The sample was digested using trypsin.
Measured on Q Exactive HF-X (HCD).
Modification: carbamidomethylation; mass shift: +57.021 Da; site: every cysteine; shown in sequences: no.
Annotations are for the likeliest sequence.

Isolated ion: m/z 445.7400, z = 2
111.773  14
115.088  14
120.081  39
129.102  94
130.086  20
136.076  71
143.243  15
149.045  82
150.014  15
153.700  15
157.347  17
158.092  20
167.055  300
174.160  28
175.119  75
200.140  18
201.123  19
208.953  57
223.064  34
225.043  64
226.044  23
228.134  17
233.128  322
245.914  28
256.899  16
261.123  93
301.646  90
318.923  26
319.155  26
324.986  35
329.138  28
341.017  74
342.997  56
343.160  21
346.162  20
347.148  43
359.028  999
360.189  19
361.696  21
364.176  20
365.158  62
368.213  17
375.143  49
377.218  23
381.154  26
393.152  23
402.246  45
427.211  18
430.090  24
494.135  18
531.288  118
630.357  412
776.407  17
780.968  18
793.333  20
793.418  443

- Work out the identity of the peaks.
  y1 +R 175.119
y3 +NI 402.246
y4 +E 531.288
y5 +V 630.357
y6 +Y 793.418
b2 +PY 261.123
b3 +V 360.189
y1-NH3 158.092
a2 233.128
internal VEN 343.160
immonium Y 136.076

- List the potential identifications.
  PYVENIR
Assignment confidence: high